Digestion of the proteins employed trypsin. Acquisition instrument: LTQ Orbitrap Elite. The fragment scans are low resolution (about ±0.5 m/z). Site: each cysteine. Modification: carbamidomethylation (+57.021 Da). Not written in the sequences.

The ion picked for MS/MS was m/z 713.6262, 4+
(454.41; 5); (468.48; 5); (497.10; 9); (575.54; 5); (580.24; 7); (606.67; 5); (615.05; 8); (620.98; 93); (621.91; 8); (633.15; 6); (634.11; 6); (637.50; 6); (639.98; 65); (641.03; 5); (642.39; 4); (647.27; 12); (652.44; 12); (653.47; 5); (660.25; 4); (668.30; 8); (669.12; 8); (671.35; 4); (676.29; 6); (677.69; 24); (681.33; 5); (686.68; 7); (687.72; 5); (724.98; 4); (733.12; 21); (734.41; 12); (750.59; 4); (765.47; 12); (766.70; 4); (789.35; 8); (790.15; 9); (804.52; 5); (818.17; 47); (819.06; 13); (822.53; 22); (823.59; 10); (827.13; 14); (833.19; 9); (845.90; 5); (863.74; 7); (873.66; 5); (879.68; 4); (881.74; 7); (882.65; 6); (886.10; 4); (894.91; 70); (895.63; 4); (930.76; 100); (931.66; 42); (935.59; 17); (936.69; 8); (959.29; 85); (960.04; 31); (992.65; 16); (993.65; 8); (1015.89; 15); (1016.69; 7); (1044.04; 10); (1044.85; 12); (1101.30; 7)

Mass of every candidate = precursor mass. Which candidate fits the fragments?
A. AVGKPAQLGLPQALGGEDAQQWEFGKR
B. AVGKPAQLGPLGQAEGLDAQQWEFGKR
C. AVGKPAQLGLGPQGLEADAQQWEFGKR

Pick C, AVGKPAQLGLGPQGLEADAQQWEFGKR.

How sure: high
Annotated peaks: b11++ = 497.10, y16+++ = 620.98, y17+++ = 639.98, b7+ = 652.44, b7+ isotope = 653.47, y18+++ = 677.69, y12++ = 733.12, y20+++ = 734.41, b8+ = 765.47, y13++ = 789.35, y14++ = 818.17, b9+ or y6+ = 822.53, y23+++ = 833.19, y25+++ = 894.91, y16++ = 930.76, b10+ = 935.59, b10+ isotope = 936.69, y17++ = 959.29, b11+ = 992.65, b11+ isotope = 993.65, y18++ or b21++ = 1015.89, y19++ = 1044.04